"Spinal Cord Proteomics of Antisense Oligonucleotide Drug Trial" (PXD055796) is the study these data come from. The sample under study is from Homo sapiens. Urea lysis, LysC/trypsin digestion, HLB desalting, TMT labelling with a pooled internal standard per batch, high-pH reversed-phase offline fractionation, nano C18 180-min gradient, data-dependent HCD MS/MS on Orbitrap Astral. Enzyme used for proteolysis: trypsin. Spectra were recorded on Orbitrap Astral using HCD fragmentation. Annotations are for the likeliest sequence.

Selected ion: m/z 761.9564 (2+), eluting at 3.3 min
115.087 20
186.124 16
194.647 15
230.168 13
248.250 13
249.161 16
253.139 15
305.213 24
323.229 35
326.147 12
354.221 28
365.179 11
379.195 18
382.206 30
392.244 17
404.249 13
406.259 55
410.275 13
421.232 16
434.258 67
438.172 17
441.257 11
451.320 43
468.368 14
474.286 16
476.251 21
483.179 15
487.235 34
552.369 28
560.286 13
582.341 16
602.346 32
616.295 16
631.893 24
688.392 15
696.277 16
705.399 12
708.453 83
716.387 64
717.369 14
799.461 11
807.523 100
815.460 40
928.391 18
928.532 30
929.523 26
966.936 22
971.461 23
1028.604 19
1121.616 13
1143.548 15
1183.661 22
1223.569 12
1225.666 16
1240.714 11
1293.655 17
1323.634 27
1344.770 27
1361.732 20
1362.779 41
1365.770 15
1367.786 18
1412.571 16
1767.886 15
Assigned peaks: {"451.320": "y1 +K(tmtpro)", "552.369": "y2 +T", "708.453": "y4 +GV", "807.523": "y5 +V", "434.258": "b1 +(tmtpro)-E", "602.346": "b3 +PA", "716.387": "b4 +N", "815.460": "b5 +V", "406.259": "a1", "688.392": "a4", "382.206": "PANV internal", "305.213": "intact tag"}
Assignment: (tmtpro)-EPANVGVTK(tmtpro) [0.99]
PTMs: a TMTpro tag on the N-terminus and a TMTpro tag on K9
Chemical formula: C55[13C]14H117N13[15N]4O20
Calculated monoisotopic mass: 1521.9012 Da
Mass error: -1.9 ppm
Explained intensity: 38%
Bond coverage: 6 of 8
Protein: Tubulin polymerization-promoting protein family member 3 (TPPP3, Q9BW30)
Neutral mass: 1521.898 Da
Stretches of unproven order: P2-A3, G6-V7